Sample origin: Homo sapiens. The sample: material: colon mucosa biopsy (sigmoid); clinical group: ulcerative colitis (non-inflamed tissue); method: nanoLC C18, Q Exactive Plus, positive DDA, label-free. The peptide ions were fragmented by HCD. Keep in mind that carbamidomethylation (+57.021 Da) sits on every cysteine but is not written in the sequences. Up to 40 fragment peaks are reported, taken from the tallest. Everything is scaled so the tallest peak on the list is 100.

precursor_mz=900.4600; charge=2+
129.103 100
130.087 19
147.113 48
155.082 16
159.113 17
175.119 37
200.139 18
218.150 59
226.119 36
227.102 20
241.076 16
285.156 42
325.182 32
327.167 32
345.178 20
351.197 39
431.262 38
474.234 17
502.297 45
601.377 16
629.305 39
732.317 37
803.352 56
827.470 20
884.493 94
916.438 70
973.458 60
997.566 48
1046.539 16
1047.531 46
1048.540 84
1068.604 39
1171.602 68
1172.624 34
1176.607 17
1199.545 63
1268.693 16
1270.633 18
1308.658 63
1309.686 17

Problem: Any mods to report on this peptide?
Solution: Nope.

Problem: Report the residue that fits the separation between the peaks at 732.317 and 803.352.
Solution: The observed gap, 71.035, agrees with the residue mass of alanine (A), 71.037.

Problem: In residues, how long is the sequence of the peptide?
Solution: 17 residues.

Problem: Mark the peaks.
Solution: y_1+ 147.11 | y_2+ 218.15 | y_4+ 431.26 | y_5+ 502.30 | y_6+ 601.38 | y_8+ 827.47 | y_9+ 884.49 | y_10+ 997.57 | y_11+ 1068.60 | b_6+ 732.32 | b_7+ 803.35 | b_8+ 916.44 | b_9+ 973.46 | b_11+ 1199.55 | y_1-H2O+ 129.10 | y_1-NH3+ 130.09 | y_2-H2O+ 200.14 | a_2+ 159.11 | int. GP 155.08 | int. PE 227.10 | int. VAN 285.16

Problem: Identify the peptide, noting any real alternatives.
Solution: SVTFHCALGPEVANVAK
Chance of being right: 99%

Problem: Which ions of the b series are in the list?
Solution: b6, b7, b8, b9 and b11.

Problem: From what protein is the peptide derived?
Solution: Polymeric immunoglobulin receptor (PIGR, P01833), residues 252 to 268.

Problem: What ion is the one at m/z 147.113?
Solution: The m/z 147.113 peak is y_1+, meaning the last residue (K), charge 1+.